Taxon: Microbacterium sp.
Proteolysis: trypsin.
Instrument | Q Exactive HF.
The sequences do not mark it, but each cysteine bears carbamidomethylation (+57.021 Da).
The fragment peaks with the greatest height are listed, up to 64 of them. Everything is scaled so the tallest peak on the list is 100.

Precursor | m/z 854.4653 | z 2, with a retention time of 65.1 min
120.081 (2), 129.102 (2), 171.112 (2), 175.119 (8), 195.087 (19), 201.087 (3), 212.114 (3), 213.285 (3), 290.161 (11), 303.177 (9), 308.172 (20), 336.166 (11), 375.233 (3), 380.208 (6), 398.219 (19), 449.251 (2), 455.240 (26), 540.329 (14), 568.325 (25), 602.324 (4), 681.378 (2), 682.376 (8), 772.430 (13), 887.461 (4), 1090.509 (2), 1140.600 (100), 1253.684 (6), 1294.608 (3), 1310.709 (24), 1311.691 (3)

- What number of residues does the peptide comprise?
  A total of 16 residues.

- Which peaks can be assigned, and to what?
  y1 +R: 175.119
y2 +Q: 303.177
y5 +GLE: 602.324
y7 +AV: 772.430
y8 +D: 887.461
y11 +PGV: 1140.600
y12 +L: 1253.684
y13 +G: 1310.709
b3 +FLH: 398.219
b4 +G: 455.240
b5 +L: 568.325
b3-H2O: 380.208
a5: 540.329
internal GL: 171.112
internal HG: 195.087
internal LHG: 308.172
immonium F: 120.081

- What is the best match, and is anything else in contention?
  FLHGLPGVDAVGLEQR
Probability: 0.99

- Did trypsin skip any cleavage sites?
  No, none.

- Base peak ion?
  The ion at m/z 1140.600 is y11, corresponding to the last 11 residues (PGVDAVGLEQR), charge 1+.

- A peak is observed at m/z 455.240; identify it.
  The identity of the m/z 455.240 peak is b4: the first 4 residues (FLHG), charge 1+.